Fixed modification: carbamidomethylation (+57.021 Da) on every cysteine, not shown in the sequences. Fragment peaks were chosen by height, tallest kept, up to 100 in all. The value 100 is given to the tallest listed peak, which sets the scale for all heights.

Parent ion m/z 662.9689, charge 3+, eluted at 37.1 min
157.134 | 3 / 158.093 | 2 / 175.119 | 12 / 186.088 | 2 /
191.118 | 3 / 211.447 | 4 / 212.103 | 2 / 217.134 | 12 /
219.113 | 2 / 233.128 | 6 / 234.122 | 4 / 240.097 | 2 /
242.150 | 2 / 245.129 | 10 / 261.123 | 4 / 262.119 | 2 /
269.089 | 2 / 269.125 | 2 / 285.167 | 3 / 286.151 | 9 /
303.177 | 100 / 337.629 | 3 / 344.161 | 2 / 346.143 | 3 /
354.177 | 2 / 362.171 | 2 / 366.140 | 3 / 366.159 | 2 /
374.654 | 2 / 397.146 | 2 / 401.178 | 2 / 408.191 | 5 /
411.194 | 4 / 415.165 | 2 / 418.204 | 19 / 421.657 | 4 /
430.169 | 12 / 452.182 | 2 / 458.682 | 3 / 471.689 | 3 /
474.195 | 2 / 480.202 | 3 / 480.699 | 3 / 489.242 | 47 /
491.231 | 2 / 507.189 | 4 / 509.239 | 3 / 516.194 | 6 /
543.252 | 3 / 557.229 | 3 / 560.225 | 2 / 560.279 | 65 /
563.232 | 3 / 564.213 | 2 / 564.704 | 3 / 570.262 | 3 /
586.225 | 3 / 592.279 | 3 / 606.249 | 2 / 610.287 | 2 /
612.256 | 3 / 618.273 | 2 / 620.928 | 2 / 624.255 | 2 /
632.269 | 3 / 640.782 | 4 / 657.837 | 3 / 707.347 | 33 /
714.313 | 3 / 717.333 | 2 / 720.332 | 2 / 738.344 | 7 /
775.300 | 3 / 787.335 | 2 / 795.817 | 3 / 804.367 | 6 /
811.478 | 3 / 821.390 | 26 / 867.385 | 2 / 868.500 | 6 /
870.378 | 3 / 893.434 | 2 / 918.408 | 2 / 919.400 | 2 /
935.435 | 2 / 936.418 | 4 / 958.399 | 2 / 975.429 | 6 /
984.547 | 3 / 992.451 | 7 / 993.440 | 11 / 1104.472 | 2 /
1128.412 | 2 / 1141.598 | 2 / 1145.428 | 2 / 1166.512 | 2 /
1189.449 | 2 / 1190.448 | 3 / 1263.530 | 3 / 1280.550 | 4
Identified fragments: y_1-NH3 (158.093), y_1 (175.119), internal-QG (186.088), internal-FA-CO (191.118), a_2 (217.134), internal-FA (219.113), internal-PY-CO (233.128), internal-NF-CO (234.122), b_2 (245.129), internal-PY (261.123), internal-NF (262.119), y_2-H2O (285.167), y_2-NH3 (286.151), y_2 (303.177), internal-PYT-H2O (344.161), y_6^2 (354.177), internal-PYT (362.171), y_3-NH3 (401.178), b_3 (408.191), y_7^2 (411.194), y_3 (418.204), y_4 (489.242), b_4-H2O (491.231), b_4 (509.239), y_5-NH3 (543.252), y_5 (560.279), b_5-H2O (592.279), b_5 (610.287), y_6 (707.347), b_6-H2O (720.332), b_6 (738.344), y_7-NH3 (804.367), y_7 (821.390), b_7 (867.385), y_8-NH3 (918.408), y_8 (935.435), y_9-NH3 (975.429), y_9 (992.451), b_10 (1166.512), b_11-NH3 (1263.530), b_11 (1280.550)
Top candidate: FPYTTQT(+27.99)QGNNFAADQR (90%)
Mods: formylation on T7
Molecular formula: C86H123N25O30
Calculated mass: 1985.8868 Da
Protein match: C-phycocyanin alpha subunit (cpcA, Q54715)
Taxon: Synechocystis sp.
Measured neutral mass: 1985.885 Da
Stretches of unproven order: F1-P2

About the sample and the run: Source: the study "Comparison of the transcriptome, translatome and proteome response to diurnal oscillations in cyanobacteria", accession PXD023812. Derived from Synechocystis sp. PCC 6803 substr. GT-I. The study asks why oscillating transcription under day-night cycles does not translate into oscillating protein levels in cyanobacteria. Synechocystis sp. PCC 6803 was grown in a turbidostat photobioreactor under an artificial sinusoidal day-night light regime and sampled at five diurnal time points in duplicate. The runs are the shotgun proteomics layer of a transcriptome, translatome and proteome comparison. The protease used was trypsin. Peptides were fragmented with HCD and the spectra were recorded on Q Exactive HF.